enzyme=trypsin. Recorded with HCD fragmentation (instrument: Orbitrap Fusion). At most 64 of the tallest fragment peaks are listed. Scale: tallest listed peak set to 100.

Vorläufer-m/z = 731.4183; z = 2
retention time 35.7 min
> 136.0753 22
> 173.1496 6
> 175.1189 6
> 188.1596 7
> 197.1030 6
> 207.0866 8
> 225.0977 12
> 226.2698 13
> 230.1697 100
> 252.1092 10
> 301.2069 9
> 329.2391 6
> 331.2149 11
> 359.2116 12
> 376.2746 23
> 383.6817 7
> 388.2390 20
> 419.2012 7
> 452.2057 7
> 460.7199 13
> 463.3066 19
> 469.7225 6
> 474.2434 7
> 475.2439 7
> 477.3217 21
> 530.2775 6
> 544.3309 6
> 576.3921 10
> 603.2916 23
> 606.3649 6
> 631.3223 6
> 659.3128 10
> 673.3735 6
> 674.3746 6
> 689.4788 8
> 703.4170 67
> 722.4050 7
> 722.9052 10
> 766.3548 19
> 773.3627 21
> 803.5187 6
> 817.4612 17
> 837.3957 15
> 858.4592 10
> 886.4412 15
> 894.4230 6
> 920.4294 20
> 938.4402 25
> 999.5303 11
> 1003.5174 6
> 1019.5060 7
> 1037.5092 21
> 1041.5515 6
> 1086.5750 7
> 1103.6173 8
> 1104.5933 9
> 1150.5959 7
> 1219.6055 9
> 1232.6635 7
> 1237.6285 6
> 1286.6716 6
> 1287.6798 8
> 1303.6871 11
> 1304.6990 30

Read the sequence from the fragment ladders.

Precursor neutral mass is 1460.822 Da (m/z 731.4183, charge state 2+).

In the y series, reading runs from the C-terminus and begins at water plus a proton (19.018):
y1 376.2746: +357.2568 = K(+229.16)
y2 463.3066: +87.0320 = S
y3 576.3921: +113.0855 = L/I
y4 689.4788: +113.0867 = L/I
y5 803.5187: +114.0399 = N
y ion 1103.6173: +300.0986 = a stretch that the mass alone does not identify
Difference between MH+ and the last y ion: 358.21 = E with the terminal +229.16

b series, N-terminal residue first, counted from a proton (1.007):
b1 359.2116: +358.2043 = E with the terminal +229.16
b3 530.2775: +171.0659 = perhaps G + N (order unknown)
b4 659.3128: +129.0353 = E
b5 773.3627: +114.0499 = N
b6 886.4412: +113.0785 = L/I
b7 999.5303: +113.0891 = L/I
b8 1086.5750: +87.0447 = S
Difference between MH+ less water and the last b ion: 357.24 = K(+229.16)

Reading, N- to C-terminus: [TMT6plex]-E<gap 171.0659>ENLLSK[TMT6plex] (unresolved stretches are given as masses). I and L are not distinguished.

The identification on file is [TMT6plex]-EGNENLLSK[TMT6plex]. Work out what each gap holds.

Gap 171.0659 -> GN (171.064)
The whole peptide comes to 1460.824 Da, against 1460.822 measured.

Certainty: 99%
Annotated peaks: intact tag at 230.17 | a1 at 331.21 | b1 at 359.21 | y1 at 376.27 | a2 at 388.24 | y2 at 463.31 | b3 at 530.28 | y3 at 576.39 | a4 at 631.32 | b4 at 659.31 | y4 at 689.48 | parent-H2O(2+) at 722.41 | parent-NH3(2+) at 722.91 | b5 at 773.36 | y5 at 803.52 | b6 at 886.44 | b7 at 999.53 | b8 at 1086.58 | y8 at 1103.62